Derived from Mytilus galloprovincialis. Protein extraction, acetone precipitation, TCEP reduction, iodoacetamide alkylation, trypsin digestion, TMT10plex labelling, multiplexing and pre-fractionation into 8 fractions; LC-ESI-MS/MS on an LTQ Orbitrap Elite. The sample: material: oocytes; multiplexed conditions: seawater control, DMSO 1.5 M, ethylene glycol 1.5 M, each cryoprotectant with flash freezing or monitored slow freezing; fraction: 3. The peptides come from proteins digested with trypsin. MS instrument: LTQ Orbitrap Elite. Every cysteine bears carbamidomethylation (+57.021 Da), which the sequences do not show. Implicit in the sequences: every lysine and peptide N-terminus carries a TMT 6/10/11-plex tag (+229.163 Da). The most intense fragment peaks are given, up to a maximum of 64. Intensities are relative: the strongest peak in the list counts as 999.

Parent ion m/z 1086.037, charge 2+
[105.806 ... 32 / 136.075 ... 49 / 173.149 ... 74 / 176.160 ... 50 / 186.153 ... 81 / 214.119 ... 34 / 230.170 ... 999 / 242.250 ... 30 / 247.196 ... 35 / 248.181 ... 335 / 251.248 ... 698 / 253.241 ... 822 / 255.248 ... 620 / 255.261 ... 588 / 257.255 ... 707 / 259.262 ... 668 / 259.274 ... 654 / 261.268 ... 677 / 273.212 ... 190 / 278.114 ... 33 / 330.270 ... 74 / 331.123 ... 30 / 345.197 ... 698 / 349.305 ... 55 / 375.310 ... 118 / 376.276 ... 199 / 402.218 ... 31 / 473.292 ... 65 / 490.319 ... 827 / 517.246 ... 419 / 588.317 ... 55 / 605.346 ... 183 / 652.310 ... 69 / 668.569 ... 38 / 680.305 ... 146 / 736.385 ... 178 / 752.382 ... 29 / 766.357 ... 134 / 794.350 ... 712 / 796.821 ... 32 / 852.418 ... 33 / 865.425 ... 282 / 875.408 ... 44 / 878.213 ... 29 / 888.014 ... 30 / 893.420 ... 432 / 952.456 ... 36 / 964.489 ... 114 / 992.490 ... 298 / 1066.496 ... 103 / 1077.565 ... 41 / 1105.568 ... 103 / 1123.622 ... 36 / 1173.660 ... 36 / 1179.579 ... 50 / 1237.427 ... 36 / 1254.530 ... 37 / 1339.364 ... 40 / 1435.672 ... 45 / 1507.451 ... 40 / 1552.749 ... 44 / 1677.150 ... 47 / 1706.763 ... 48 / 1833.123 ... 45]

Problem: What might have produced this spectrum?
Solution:
* N(deam)GDYNVVINTDMN(deam)NK (confidence 0.99)

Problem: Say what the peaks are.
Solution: 136.075 imm. Y, 230.170 cleaved tag, 331.123 int NTD, 345.197 b1, 376.276 y1, 402.218 b2, 473.292 y2-NH3, 490.319 y2, 517.246 b3, 588.317 y3-NH3, 605.346 y3, 652.310 a4, 680.305 b4, 736.385 y4, 766.357 a5, 794.350 b5, 865.425 a6, 875.408 b6-H2O, 893.420 b6, 952.456 y6, 964.489 a7, 992.490 b7, 1066.496 y7, 1105.568 b8, 1179.579 y8, 1435.672 b11

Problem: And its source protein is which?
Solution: Vitellogenin domain-containing protein (MGAL_10B076141, A0A8B6HLJ4), residues 1299 to 1313.

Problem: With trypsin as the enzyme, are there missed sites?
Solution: None present.

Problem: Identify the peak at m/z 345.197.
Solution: m/z 345.197, ion b1, the first residue (N), charge 1+.